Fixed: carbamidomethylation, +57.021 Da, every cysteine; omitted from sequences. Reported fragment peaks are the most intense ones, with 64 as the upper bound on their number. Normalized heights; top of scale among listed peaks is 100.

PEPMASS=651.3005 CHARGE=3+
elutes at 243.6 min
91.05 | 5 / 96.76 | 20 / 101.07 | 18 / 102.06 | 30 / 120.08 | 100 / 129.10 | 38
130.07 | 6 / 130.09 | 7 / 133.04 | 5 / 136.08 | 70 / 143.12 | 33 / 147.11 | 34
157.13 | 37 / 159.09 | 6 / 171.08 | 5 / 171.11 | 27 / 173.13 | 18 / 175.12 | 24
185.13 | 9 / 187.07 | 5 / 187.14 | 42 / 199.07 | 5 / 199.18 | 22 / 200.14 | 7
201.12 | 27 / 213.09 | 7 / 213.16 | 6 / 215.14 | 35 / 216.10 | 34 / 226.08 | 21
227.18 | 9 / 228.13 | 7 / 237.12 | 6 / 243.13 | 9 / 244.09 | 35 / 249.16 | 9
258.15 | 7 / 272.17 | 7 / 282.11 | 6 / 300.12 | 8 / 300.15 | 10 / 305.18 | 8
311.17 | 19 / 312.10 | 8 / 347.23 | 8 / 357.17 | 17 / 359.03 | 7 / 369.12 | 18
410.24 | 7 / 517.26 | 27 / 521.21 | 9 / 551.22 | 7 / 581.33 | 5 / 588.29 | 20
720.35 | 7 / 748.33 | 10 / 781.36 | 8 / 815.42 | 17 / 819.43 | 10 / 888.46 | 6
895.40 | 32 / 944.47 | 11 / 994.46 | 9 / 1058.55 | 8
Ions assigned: {"imm E": 102.06, "imm F": 120.08, "y1-H2O": 129.10, "y1-NH3": 130.09, "imm C(cam)": 133.04, "y1": 147.11, "a2": 157.13, "imm W": 159.09, "b2": 185.13, "y2-H2O": 200.14, "y2-NH3": 201.12, "internal GEG-H2O": 226.08, "internal GEG": 244.09, "internal PDS-H2O": 282.11, "internal PDS": 300.12, "internal IGE": 300.15, "y3": 305.18, "internal IGEG": 357.17, "y5": 517.26, "y6": 588.29, "y7": 748.33, "y8": 895.40, "y9": 994.46}
Putative peptide: AIGEGTWNEVFCAPDSAK
P(correct): 90%
Elemental formula: C85H126N22O29S; Backbone bonds with an ion: 8 of 17; From protein: Major facilitator superfamily (MFS) profile domain-containing protein (TRIADDRAFT_64243, B3S799); Protein positions: 268-285; Residues the ladder does not order: A1-I2, G3-E9, P14-D15, S16-A17

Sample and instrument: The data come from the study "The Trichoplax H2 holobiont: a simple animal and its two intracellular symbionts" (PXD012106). Derived from Trichoplax sp. H2. Sample conditions: material: whole animals. Enzyme: trypsin. Spectra were recorded on Q Exactive using HCD fragmentation.